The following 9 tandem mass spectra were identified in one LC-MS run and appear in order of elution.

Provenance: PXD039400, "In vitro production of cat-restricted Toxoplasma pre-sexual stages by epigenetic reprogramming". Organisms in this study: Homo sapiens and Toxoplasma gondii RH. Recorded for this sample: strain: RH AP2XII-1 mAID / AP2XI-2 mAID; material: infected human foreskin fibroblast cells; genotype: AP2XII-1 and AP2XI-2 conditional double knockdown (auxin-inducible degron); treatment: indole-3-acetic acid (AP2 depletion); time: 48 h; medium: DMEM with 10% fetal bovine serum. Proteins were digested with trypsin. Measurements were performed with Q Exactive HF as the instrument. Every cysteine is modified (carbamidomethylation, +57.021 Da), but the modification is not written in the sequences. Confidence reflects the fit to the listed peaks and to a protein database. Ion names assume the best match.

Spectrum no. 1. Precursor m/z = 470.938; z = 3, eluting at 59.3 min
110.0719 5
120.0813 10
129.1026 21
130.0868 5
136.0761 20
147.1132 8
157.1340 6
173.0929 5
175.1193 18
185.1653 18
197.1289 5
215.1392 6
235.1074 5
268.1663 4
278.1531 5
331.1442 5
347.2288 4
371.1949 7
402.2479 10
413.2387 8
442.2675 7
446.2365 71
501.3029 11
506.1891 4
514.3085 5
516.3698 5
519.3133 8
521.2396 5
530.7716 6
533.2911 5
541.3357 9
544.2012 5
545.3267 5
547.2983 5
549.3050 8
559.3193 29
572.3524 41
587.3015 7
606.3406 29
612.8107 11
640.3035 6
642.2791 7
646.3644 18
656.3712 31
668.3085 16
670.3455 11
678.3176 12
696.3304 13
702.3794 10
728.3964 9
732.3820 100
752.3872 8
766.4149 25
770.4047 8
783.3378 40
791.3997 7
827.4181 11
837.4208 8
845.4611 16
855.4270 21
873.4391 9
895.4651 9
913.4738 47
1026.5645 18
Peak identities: 147.11 y1+ +K | 519.31 y5+ | 656.37 y6+ +H | 913.47 y8+ +EQ | 1026.56 y9+ +L | 549.31 y10++ +A | 129.10 y1-H2O+ | 130.09 y1-NH3+ | 501.30 y5-H2O+ | 766.41 y7-H2O+ | 895.47 y8-H2O+ | 185.17 a2+ | 371.19 LEQ internal | 110.07 imm H
What it could be:
1. VLTALEQHTSIAK | confident, 99%
Formula: C62H107N17O20; Share of listed intensity explained: 24%; Bond coverage: 6 of 12; Measured neutral mass: 1409.792 Da; Residues the ladder does not order: V1-T3, E6-Q7, T9-A12
Apparently also in the isolation window: VKDVVADQLGVDR, charge 3, m/z 471.93; its peaks: 175.12 y1+ | 442.27 b4+ | 446.24 y4+ | 541.34 b5+ | 559.32 y5+ | 873.44 y8+

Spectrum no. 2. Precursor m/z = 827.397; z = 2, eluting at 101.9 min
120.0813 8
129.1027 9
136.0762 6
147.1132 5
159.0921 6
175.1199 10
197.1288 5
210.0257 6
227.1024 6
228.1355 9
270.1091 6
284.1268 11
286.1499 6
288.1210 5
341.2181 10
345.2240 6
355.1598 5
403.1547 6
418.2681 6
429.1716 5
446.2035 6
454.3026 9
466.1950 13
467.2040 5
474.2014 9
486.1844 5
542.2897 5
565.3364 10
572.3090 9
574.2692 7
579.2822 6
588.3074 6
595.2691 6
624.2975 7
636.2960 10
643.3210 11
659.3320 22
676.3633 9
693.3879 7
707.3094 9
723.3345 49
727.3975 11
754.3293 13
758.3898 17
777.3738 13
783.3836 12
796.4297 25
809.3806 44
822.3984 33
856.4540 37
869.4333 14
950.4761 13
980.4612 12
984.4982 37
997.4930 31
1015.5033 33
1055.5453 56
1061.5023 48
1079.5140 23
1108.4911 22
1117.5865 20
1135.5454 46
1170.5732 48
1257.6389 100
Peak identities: 147.11 y1+ +K | 418.27 y4+ +TGI | 565.34 y5+ +F | 693.39 y6+ +Q | 856.45 y7+ +Y | 984.50 y8+ +Q | 1055.55 y9+ +A | 1170.57 y10+ +D | 129.10 y1-H2O+ | 676.36 y6-NH3+ | 466.20 b5-H2O+ | 120.08 imm F | 136.08 imm Y
What it could be:
1. [Acetyl]-AGPESDAQYQFTGIK | confident, 98%
Formula: C73H108N18O26; Share of listed intensity explained: 24%; Bond coverage: 8 of 14; Measured neutral mass: 1652.779 Da; Residues the ladder does not order: A1-S5, T12-I14
Apparently also in the isolation window: ASEWVQQVSGLM[Oxidation]DGK, charge 2, m/z 825.90; its peaks: 579.28 y5+ | 636.30 y6+ | 723.33 y7+ | 822.40 y8+

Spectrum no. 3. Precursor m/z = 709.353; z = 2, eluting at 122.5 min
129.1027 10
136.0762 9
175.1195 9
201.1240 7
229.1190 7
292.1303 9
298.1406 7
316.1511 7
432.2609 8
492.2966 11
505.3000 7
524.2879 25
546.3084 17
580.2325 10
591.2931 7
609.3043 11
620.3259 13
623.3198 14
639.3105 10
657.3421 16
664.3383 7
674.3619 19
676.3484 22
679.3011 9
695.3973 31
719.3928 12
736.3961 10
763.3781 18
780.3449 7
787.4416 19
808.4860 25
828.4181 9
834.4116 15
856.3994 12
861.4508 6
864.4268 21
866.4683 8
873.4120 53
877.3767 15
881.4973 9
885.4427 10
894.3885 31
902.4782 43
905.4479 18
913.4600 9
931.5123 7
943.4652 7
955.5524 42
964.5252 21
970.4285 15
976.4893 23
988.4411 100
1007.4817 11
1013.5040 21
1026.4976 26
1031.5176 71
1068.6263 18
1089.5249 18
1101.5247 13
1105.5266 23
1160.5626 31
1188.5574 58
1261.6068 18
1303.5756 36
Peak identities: 432.26 y3+ +WVK | 546.31 y4+ +N | 674.36 y5+ +Q | 787.44 y6+ +L | 902.48 y7+ +D | 1031.52 y8+ +E | 1160.56 y9+ +E | 1261.61 y10+ +T | 657.34 y5-NH3+ | 885.44 y7-NH3+ | 1013.50 y8-H2O+ | 129.10 a2+
What it could be:
1. GVTEEDLQNWVK | confident, 99%
Formula: C62H96N16O22; Share of listed intensity explained: 23%; Bond coverage: 8 of 11; Measured neutral mass: 1416.691 Da; Residues the ladder does not order: G1-V2, W10-K12

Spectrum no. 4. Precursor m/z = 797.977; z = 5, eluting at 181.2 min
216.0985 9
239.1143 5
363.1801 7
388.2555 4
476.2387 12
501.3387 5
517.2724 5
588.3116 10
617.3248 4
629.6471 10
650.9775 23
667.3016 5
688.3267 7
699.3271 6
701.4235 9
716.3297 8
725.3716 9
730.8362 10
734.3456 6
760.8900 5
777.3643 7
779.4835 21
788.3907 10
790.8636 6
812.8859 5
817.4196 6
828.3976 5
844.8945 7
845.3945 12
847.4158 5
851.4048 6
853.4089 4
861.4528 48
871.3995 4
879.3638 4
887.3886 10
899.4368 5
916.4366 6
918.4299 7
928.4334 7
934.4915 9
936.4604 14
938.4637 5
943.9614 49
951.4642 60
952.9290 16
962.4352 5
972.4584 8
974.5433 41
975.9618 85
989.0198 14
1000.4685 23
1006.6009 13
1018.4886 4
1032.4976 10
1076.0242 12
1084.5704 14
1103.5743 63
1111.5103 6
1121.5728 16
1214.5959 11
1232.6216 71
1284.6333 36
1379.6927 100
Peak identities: 517.27 y4+ | 588.31 y5+ +A | 725.37 y6+ +H | 951.46 y8+ +PE | 476.24 y8++ | 1121.57 y10+ +GI | 1284.63 y11+ +Y | 760.89 y13++ +HV | 975.96 y17++ | 650.98 y17+++ | 1032.50 y18++ +L | 1076.02 y19++ +S | 239.11 b2+ +TH | 730.84 b14++ | 844.89 b16++ +LD | 918.43 b17++ +F | 1018.49 b19++ +SL | 1103.57 y10-H2O+ | 943.96 y17-CH4SO++ | 952.93 b18-H2O++ | 845.39 b16++ isotope
What it could be:
1. THSDSKPYGPM[Oxidation]SVGLDFSLPGM[Oxidation]EHVYGIPEHADNLR | fairly confident, 90%
Formula: C174H261N47O57S2; Share of listed intensity explained: 44%; Bond coverage: 13 of 35; Measured neutral mass: 3984.849 Da; Residues the ladder does not order: T1-H2, S3-G14, L15-D16, P20-E23, H24-V25, G27-I28, P29-E30, D33-R36
Apparently also in the isolation window: SQFEELCAELLQK, charge 2, m/z 797.89; its peaks: 216.10 b2+ | 388.26 y3+ | 501.34 y4+ | 701.42 y6+ | 861.45 y7+ | 974.54 y8+ | 1232.62 y10+ | 1379.69 y11+

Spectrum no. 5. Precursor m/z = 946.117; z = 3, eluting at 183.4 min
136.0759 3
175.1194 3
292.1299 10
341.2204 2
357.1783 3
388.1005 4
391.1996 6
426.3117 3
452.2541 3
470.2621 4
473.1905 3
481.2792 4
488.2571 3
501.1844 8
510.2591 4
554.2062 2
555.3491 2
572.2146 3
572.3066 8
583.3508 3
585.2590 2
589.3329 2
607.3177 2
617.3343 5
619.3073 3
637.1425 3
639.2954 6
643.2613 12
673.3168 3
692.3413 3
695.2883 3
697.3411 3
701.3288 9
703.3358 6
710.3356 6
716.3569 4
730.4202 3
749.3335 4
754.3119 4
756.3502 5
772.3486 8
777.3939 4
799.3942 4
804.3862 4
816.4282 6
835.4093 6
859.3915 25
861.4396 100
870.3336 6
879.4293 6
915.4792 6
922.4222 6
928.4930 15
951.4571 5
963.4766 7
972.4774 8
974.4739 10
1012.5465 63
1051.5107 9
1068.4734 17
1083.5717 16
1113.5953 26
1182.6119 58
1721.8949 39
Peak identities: 175.12 y1+ +R | 703.34 y5+ | 816.43 y6+ +L | 915.48 y7+ +V | 1012.55 y8+ +P | 1083.57 y9+ +A | 1721.89 y15+ | 861.44 y15++ | 292.13 b2+ +YQ | 391.20 b3+ +V | 619.31 b5+ +LD | 799.39 y6-NH3+ | 804.39 y14-NH3++ | 341.22 QVL internal | 510.26 PPSVE internal | 639.30 PPSVEE internal | 136.08 imm Y
What it could be:
1. YQVLDGEM[Oxidation]YPPSVEEAPVLMHYPR | fairly confident, 90%
Formula: C128H190N30O39S2; Share of listed intensity explained: 45%; Bond coverage: 10 of 23; Measured neutral mass: 2835.329 Da; Residues the ladder does not order: Y1-Q2, L4-D5, G6-Y9, P10-E15, M20-P23

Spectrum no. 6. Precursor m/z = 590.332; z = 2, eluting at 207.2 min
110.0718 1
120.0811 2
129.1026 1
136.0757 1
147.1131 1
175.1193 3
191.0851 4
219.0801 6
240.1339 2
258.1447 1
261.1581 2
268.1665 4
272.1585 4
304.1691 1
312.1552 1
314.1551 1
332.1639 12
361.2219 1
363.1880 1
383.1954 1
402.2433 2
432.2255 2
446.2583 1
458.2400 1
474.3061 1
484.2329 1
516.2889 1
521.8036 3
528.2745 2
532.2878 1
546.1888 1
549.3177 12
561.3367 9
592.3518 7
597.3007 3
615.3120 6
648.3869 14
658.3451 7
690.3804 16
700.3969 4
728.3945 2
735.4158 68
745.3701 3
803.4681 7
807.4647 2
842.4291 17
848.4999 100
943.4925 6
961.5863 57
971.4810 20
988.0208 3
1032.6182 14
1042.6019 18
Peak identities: 175.12 y1+ +R | 402.24 y3+ +LN | 549.32 y4+ +F | 648.39 y5+ +V | 735.42 y6+ +S | 848.50 y7+ +L | 961.59 y8+ +L | 1032.62 y9+ +A | 219.08 b2+ +M[Oxidation]A | 332.16 b3+ +L | 532.29 b5+ +LS | 268.17 b3-CH4SO+ | 314.16 b3-H2O+ | 191.09 a2+ | 304.17 a3+ | 261.16 FL internal | 120.08 imm F
What it could be:
1. M[Oxidation]ALLSVFLNR | confident, 99%
Formula: C53H90N14O14S; Share of listed intensity explained: 65%; Bond coverage: 8 of 9; Measured neutral mass: 1178.649 Da; Residues the ladder does not order: L8-N9

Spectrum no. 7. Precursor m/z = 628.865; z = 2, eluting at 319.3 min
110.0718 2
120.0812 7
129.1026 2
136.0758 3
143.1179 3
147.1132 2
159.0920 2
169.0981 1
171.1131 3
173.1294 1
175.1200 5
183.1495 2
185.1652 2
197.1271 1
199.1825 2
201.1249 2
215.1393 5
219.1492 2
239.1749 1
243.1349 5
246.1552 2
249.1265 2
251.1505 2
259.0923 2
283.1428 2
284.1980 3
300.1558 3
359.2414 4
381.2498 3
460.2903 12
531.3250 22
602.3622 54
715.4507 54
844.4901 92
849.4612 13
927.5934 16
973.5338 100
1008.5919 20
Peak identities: 175.12 y1+ +R | 246.16 y2+ +A | 359.24 y3+ +L | 460.29 y4+ +T | 531.33 y5+ +A | 602.36 y6+ +A | 715.45 y7+ +L | 844.49 y8+ +E | 973.53 y9+ +E | 171.11 b2+ +GL | 284.20 b3+ +L | 143.12 a2+ | 197.13 TL-H2O internal | 215.14 TL internal | 243.13 LE internal | 259.09 EE internal
What it could be:
1. GLLEELAATLAR | confident, 99%
Formula: C55H97N15O18; Share of listed intensity explained: 80%; Bond coverage: 10 of 11; Measured neutral mass: 1255.715 Da; Residues the ladder does not order: G1-L2

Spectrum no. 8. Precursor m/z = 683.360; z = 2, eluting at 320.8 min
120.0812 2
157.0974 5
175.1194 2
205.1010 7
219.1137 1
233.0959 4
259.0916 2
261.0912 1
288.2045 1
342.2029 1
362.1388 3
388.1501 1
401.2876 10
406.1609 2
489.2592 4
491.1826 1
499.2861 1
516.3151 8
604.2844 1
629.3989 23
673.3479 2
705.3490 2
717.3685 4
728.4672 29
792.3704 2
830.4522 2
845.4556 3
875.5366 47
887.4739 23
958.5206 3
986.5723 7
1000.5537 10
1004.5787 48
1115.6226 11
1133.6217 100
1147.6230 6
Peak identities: 175.12 y1+ +R | 288.20 y2+ +L | 401.29 y3+ +L | 516.32 y4+ +D | 629.40 y5+ +I | 728.47 y6+ +V | 875.54 y7+ +F | 1004.58 y8+ +E | 1133.62 y9+ +E | 233.10 b2+ +TM | 362.14 b3+ +E | 491.18 b4+ +E | 499.29 y4-NH3+ | 986.57 y8-H2O+ | 205.10 a2+ | 259.09 EE internal | 261.09 ME internal | 342.20 IDL internal | 388.15 EEF-H2O internal | 406.16 EEF internal | 120.08 imm F
What it could be:
1. TMEEFVIDLLR | confident, 99%
Formula: C61H100N14O19S; Share of listed intensity explained: 79%; Bond coverage: 9 of 10; Measured neutral mass: 1364.705 Da; Residues the ladder does not order: T1-M2

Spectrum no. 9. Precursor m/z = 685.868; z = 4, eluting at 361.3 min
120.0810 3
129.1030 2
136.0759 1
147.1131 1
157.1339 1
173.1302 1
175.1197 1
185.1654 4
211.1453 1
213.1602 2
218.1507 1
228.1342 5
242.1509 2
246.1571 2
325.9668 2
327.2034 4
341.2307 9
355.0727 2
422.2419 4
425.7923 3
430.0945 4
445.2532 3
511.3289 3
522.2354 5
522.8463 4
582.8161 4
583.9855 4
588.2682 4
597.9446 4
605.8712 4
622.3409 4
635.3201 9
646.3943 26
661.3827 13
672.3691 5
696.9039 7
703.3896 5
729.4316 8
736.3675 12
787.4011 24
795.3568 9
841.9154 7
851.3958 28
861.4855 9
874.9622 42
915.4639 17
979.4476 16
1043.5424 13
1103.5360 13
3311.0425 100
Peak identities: 175.12 y1+ +R | 246.16 y2+ +A | 522.24 y4+ +M[Oxidation]E | 635.32 y5+ +L | 736.37 y6+ +T | 851.40 y7+ +D | 979.45 y8+ +Q | 213.16 b2+ +LV | 327.20 b3+ +N | 661.38 b12++ | 696.90 b13++ +A | 672.37 y6-CH4SO+ | 787.40 y7-CH4SO+ | 185.17 a2+ | 242.15 AAV internal | 136.08 imm Y
What it could be:
1. LVNLYGLLHGLQAAVAQQDTLM[Oxidation]EAR | fairly confident, 90%
Formula: C120H198N34O37S; Share of listed intensity explained: 30%; Bond coverage: 11 of 24; Measured neutral mass: 2739.443 Da; Residues the ladder does not order: L1-V2, L4-Q12, A14-Q17, M22-E23